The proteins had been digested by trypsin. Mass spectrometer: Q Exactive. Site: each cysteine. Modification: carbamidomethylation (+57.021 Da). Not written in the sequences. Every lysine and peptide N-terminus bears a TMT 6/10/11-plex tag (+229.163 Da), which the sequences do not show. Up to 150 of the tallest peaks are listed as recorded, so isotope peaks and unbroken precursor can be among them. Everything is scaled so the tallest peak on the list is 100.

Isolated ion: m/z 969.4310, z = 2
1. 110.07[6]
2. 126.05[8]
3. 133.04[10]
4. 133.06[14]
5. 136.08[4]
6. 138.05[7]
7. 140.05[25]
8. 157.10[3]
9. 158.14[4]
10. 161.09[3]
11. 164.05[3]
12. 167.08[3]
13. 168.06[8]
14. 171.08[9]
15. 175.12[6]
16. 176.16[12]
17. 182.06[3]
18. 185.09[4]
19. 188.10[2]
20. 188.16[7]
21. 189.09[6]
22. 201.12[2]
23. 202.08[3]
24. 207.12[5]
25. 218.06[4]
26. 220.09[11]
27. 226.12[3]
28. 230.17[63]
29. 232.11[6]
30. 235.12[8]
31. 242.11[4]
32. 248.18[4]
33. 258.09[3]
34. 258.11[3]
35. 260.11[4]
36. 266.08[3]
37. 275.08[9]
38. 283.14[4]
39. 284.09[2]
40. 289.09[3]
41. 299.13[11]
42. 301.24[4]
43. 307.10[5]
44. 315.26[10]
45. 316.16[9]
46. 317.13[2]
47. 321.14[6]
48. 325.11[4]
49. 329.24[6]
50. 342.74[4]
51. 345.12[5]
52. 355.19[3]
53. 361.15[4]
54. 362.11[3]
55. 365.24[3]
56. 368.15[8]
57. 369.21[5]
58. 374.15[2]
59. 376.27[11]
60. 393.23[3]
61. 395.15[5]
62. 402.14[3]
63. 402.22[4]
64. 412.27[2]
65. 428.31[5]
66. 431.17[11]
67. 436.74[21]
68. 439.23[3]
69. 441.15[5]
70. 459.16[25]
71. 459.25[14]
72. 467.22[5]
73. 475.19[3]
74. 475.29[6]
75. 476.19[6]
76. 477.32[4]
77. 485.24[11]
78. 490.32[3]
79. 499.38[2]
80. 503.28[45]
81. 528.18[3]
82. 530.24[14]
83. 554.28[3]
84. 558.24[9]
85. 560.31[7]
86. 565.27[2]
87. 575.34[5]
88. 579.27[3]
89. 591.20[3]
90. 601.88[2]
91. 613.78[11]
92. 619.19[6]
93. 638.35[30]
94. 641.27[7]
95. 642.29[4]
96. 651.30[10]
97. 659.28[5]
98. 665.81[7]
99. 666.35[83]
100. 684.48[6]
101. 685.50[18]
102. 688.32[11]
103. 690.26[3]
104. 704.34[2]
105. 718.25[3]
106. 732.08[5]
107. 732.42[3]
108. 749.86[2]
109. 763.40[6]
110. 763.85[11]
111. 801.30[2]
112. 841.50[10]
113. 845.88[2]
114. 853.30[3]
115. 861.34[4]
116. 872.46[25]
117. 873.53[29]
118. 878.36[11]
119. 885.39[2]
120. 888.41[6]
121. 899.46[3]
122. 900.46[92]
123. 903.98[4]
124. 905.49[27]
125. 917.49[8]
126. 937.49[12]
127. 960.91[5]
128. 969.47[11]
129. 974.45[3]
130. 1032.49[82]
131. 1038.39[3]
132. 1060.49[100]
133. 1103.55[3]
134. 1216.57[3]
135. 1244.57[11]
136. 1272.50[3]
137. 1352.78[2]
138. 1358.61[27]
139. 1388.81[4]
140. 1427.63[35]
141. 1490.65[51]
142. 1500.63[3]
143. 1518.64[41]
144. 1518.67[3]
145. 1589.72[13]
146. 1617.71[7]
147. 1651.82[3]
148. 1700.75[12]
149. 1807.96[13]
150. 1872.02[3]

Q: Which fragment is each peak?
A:
- b6, 1060.49
- b5, 900.46
- b3, 666.35
- a6, 1032.49
- whole tag, 230.17
- a11, 1490.65
- b2, 503.28
- b11, 1518.64
- a3, 638.35
- b10, 1358.61
- internal PSGGC, 459.16
- a5, 872.46
- y1, 133.06
- a12, 1589.72
- b13-H2O, 1700.75
- y2, 220.09
- b8, 1244.57
- y9, 878.36
- b8-H2O²⁺, 613.78
- internal PSGG, 299.13
- imm. C(cam), 133.04
- b9²⁺, 651.30
- a1, 315.26
- internal PSGGCV, 558.24
- internal GGC, 275.08
- b12, 1617.71
- imm. H, 110.07
- a2, 475.29
- y3, 321.14
- b4, 763.40
- precursor-NH3²⁺, 960.91
- internal CPS, 345.12
- internal PHC, 395.15
- imm. Y, 136.08
- internal PSG, 242.11
- y9-NH3, 861.34
- b9-H2O²⁺, 642.29
- internal CVT, 361.15
- y10, 1038.39
- internal CPSG, 402.14
- b7²⁺, 579.27
- internal SGGC, 362.11
- y12, 1272.50
- b11-H2O, 1500.63
- a8, 1216.57
- y2-H2O, 202.08
- internal GCV, 317.13
- internal GGCV, 374.15

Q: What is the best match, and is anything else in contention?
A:
* LCYPHCPSGGCVTSN | high

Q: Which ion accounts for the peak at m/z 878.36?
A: The ion y9 gives the peak at m/z 878.36; it corresponds to the last 9 residues (PSGGCVTSN), charge 1+.

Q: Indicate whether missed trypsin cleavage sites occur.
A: No missed sites.

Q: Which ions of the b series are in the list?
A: b2, b3, b4, b5, b6, b7, b8, b9, b10, b11 and b12.

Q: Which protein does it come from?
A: Uncharacterized protein (NEMVEDRAFT_v1g211071, A7SEL3), residues 330 to 344.